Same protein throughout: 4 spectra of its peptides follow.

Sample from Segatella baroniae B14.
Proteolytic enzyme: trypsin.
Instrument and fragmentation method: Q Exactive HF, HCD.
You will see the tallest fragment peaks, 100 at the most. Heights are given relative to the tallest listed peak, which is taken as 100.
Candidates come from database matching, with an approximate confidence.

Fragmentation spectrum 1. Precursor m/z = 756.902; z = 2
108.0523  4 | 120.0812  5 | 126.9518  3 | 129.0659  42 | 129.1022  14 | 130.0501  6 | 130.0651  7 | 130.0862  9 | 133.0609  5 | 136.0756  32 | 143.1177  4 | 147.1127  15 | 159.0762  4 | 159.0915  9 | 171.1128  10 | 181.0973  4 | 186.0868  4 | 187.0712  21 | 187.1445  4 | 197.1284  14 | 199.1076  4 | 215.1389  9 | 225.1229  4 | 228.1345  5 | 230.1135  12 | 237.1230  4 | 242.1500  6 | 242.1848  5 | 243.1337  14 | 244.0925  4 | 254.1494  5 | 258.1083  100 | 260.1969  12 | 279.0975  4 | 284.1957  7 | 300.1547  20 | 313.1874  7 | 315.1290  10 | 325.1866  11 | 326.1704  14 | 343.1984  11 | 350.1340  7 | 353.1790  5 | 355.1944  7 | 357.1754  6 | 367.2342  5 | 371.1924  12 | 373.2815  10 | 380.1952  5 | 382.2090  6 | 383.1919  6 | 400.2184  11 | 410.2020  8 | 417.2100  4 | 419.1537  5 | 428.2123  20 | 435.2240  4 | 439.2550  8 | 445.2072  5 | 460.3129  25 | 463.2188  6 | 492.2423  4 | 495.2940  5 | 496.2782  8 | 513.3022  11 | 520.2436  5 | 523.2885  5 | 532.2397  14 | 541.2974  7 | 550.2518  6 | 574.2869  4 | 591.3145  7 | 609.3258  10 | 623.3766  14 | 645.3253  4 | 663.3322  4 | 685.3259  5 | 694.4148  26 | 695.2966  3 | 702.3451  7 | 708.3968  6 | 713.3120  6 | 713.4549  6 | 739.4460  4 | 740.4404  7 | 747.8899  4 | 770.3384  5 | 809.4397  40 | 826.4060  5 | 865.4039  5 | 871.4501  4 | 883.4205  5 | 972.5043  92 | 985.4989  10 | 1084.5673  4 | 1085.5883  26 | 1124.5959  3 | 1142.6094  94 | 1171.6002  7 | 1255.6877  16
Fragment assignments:
m/z 147.1127: y1
m/z 260.1969: y2
m/z 373.2815: y3
m/z 460.3129: y4
m/z 623.3766: y5
m/z 694.4148: y6
m/z 809.4397: y7
m/z 972.5043: y8
m/z 1085.5883: y9
m/z 1142.6094: y10
m/z 1255.6877: y11
m/z 129.0659: b2
m/z 258.1083: b3
m/z 371.1924: b4
m/z 428.2123: b5
m/z 541.2974: b6
m/z 129.1022: y1-H2O
m/z 130.0862: y1-NH3
m/z 242.1848: y2-H2O
m/z 1124.5959: y10-H2O
m/z 353.1790: b4-H2O
m/z 410.2020: b5-H2O
m/z 523.2885: b6-H2O
m/z 230.1135: a3
m/z 343.1984: a4
m/z 400.2184: a5
m/z 513.3022: a6
m/z 747.8899: precursor-H2O^2
m/z 143.1177: internal LG-CO
m/z 159.0762: internal GE-CO
m/z 171.1128: internal LG
m/z 187.0712: internal GE
m/z 215.1389: internal EL-CO
m/z 225.1229: internal EL-H2O
m/z 243.1337: internal EL
m/z 279.0975: internal YD
m/z 284.1957: internal LGL
m/z 300.1547: internal GEL
m/z 350.1340: internal YDA
m/z 357.1754: internal GELG
m/z 435.2240: internal AYSL
m/z 463.2188: internal LYDA
m/z 136.0756: imm Y
Top hit: AGELGLYDAYSLIK (prob. 99%)

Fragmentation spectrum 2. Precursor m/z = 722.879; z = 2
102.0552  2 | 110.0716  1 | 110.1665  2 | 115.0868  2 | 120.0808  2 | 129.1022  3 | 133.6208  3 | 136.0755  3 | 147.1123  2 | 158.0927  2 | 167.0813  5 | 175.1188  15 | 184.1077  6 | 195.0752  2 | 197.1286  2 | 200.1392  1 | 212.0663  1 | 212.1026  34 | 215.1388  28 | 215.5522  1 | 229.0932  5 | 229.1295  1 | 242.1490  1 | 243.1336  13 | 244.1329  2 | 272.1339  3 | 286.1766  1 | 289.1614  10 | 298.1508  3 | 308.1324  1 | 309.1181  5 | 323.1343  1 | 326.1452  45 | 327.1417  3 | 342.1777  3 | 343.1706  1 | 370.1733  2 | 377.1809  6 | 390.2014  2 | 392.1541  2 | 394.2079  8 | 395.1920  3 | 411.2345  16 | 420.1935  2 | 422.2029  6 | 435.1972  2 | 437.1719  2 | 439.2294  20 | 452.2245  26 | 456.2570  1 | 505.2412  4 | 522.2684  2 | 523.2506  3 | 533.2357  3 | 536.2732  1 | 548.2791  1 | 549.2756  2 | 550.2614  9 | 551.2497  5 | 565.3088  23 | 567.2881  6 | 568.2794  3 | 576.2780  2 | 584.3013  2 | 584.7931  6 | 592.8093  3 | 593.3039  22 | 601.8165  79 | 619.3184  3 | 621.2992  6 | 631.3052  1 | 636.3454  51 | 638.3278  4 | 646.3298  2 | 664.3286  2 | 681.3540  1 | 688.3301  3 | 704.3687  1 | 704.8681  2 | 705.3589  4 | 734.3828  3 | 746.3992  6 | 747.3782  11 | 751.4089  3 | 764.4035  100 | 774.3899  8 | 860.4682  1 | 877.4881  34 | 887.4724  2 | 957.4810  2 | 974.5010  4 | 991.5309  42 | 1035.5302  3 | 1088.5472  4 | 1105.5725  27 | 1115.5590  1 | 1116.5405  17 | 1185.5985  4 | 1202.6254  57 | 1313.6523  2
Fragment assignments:
m/z 175.1188: y1
m/z 289.1614: y2
m/z 452.2245: y3
m/z 565.3088: y4
m/z 636.3454: y5
m/z 764.4035: y6
m/z 877.4881: y7
m/z 991.5309: y8
m/z 1105.5725: y9
m/z 1202.6254: y10
m/z 601.8165: y10^2
m/z 243.1336: b2
m/z 681.3540: b6
m/z 158.0927: y1-NH3
m/z 272.1339: y2-NH3
m/z 435.1972: y3-NH3
m/z 548.2791: y4-NH3
m/z 619.3184: y5-NH3
m/z 747.3782: y6-NH3
m/z 860.4682: y7-NH3
m/z 974.5010: y8-NH3
m/z 1088.5472: y9-NH3
m/z 1185.5985: y10-NH3
m/z 593.3039: y10-NH3^2
m/z 1313.6523: y11-H2O
m/z 550.2614: b5-H2O
m/z 551.2497: b5-NH3
m/z 664.3286: b6-NH3
m/z 215.1388: a2
m/z 184.1077: internal PN-CO
m/z 212.1026: internal PN
m/z 229.0932: internal NN
m/z 242.1490: internal IQ
m/z 326.1452: internal PNN
m/z 342.1777: internal NNI
m/z 439.2294: internal PNNI
m/z 567.2881: internal PNNIQ
m/z 638.3278: internal PNNIQA
m/z 102.0552: imm E
m/z 136.0755: imm Y
Top hit: LEPNNIQALYNR (prob. 99%)

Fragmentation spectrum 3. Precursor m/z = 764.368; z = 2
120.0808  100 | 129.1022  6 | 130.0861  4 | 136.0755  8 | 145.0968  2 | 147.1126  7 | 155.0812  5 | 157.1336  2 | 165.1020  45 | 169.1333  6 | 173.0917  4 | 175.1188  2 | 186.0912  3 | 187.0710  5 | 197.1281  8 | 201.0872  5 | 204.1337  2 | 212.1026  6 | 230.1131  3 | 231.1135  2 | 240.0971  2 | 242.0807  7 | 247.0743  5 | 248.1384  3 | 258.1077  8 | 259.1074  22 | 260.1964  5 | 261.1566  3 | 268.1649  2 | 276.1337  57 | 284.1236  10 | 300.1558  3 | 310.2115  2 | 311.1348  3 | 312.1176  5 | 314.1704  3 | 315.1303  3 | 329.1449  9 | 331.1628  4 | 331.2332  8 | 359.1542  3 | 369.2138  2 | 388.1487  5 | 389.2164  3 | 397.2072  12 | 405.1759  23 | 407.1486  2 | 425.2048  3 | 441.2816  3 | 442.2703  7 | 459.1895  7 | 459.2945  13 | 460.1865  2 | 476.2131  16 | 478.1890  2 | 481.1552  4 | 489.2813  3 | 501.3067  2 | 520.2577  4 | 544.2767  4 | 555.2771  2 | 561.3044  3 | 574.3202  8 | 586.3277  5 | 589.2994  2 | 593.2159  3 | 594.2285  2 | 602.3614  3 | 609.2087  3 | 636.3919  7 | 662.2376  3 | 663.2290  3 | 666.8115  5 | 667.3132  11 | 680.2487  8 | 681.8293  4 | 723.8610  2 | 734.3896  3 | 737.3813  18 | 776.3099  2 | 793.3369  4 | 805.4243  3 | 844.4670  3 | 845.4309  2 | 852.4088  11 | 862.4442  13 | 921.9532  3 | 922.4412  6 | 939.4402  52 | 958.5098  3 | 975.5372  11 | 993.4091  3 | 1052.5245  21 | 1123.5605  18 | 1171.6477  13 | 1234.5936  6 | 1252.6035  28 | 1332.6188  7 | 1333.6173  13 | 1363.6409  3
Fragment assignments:
m/z 147.1126: y1
m/z 260.1964: y2
m/z 331.2332: y3
m/z 459.2945: y4
m/z 574.3202: y5
m/z 737.3813: y6
m/z 852.4088: y7
m/z 939.4402: y8
m/z 1052.5245: y9
m/z 1123.5605: y10
m/z 1252.6035: y11
m/z 276.1337: b2
m/z 405.1759: b3
m/z 476.2131: b4
m/z 589.2994: b5
m/z 129.1022: y1-H2O
m/z 130.0861: y1-NH3
m/z 441.2816: y4-H2O
m/z 442.2703: y4-NH3
m/z 1234.5936: y11-H2O
m/z 681.8293: y12-H2O^2
m/z 259.1074: b2-NH3
m/z 388.1487: b3-NH3
m/z 459.1895: b4-NH3
m/z 248.1384: a2
m/z 561.3044: a5
m/z 173.0917: internal EA-CO
m/z 201.0872: internal EA
m/z 230.1131: internal QE-CO
m/z 240.0971: internal QE-H2O
m/z 258.1077: internal QE
m/z 311.1348: internal QEA-H2O
m/z 314.1704: internal EAI
m/z 315.1303: internal DQA
m/z 329.1449: internal QEA
m/z 478.1890: internal YDQA
m/z 481.1552: internal SDYD
m/z 120.0808: imm F
m/z 136.0755: imm Y
Top hit: FQEAISDYDQALK (prob. 99%)

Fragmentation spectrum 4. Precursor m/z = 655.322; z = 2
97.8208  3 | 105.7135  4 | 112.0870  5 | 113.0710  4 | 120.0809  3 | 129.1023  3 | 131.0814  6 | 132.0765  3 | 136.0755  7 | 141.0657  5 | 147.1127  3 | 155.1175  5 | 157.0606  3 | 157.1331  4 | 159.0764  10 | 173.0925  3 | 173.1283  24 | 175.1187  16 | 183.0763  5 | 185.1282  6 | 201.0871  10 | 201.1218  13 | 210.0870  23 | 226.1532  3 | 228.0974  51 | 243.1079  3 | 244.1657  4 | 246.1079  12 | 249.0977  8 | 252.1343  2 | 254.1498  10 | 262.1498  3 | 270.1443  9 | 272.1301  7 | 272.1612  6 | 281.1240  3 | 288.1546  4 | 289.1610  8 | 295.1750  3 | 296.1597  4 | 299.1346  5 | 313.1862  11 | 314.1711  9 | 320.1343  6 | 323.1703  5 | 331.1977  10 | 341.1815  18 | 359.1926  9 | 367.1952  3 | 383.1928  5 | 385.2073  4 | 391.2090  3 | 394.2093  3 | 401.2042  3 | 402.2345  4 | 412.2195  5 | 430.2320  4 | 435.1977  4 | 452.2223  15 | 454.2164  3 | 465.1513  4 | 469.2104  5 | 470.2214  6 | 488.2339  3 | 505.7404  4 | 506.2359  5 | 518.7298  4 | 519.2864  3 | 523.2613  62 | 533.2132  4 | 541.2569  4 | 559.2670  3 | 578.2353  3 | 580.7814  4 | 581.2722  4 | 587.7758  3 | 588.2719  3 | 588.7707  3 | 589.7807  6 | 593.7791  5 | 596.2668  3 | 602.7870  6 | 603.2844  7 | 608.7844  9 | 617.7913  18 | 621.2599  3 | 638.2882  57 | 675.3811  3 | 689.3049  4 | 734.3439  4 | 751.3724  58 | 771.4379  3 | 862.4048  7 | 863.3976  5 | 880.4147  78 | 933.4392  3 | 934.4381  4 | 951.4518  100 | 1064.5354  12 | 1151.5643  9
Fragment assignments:
m/z 175.1187: y1
m/z 289.1610: y2
m/z 452.2223: y3
m/z 523.2613: y4
m/z 638.2882: y5
m/z 751.3724: y6
m/z 880.4147: y7
m/z 951.4518: y8
m/z 1064.5354: y9
m/z 1151.5643: y10
m/z 159.0764: b2
m/z 246.1079: b3
m/z 359.1926: b4
m/z 430.2320: b5
m/z 559.2670: b6
m/z 435.1977: y3-NH3
m/z 506.2359: y4-NH3
m/z 621.2599: y5-NH3
m/z 734.3439: y6-NH3
m/z 862.4048: y7-H2O
m/z 933.4392: y8-H2O
m/z 141.0657: b2-H2O
m/z 228.0974: b3-H2O
m/z 341.1815: b4-H2O
m/z 412.2195: b5-H2O
m/z 541.2569: b6-H2O
m/z 131.0814: a2
m/z 331.1977: a4
m/z 402.2345: a5
m/z 157.1331: internal LA-CO
m/z 173.0925: internal AE-CO
m/z 173.1283: internal SL-CO
m/z 183.0763: internal AE-H2O
m/z 185.1282: internal LA
m/z 201.0871: internal AE
m/z 201.1218: internal SL
m/z 254.1498: internal SLA-H2O
m/z 270.1443: internal SSL-H2O
m/z 272.1612: internal SLA
m/z 288.1546: internal SSL
m/z 296.1597: internal LAE-H2O
m/z 314.1711: internal LAE
m/z 401.2042: internal SLAE
m/z 112.0870: imm R-NH3
m/z 136.0755: imm Y
Top hit: ASSLAELDAYNR (prob. 99%)

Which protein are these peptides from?
Tetratricopeptide repeat protein (PBR_1362, D8DUN9).

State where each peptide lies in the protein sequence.
FQEAISDYDQALK (107-119), LEPNNIQALYNR (290-301), ASSLAELDAYNR (540-551), AGELGLYDAYSLIK (639-652).

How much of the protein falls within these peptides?
Together they cover 51 out of 666 residues (8%).